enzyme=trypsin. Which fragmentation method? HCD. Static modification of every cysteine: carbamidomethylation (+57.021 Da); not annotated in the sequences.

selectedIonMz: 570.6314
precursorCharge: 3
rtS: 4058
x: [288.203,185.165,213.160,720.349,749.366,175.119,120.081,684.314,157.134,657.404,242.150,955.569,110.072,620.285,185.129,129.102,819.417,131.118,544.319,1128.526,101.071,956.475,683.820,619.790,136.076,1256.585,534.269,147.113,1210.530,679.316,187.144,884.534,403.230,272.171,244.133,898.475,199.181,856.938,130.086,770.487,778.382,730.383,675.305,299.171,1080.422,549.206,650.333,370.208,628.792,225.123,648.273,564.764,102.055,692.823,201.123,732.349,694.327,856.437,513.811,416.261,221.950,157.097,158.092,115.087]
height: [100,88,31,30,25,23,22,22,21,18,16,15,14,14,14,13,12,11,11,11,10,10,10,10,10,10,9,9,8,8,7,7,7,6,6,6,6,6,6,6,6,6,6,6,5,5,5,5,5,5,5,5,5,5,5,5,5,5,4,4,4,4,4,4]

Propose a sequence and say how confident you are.
VILQQGDHVWMDLR (confidence 0.99)

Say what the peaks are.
{"y1": 175.12, "y2": 288.20, "y3": 403.23, "y4": 534.27, "y5": 720.35, "y6": 819.42, "y7": 956.48, "y9": 1128.53, "y9++": 564.76, "y10": 1256.59, "y10++": 628.79, "y11++": 692.82, "y12++": 749.37, "b2": 213.16, "y1-NH3": 158.09, "y10-H2O++": 619.79, "y10-NH3++": 620.29, "y11-H2O++": 683.82, "y11-NH3++": 684.31, "a2": 185.17, "int(LQ)": 242.15, "int(LQQ)": 370.21, "imm(Q)": 101.07, "imm(H)": 110.07}

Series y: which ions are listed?
y1, y2, y3, y4, y5, y6, y7, y9, y10, y11 and y12.

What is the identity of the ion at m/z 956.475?
m/z 956.475 represents y7, namely the last 7 residues (HVWMDLR), charge 1+.

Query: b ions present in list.
b2.

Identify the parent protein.
Unconventional myosin-VIIa (MYO7A, Q13402), residues 2 to 15.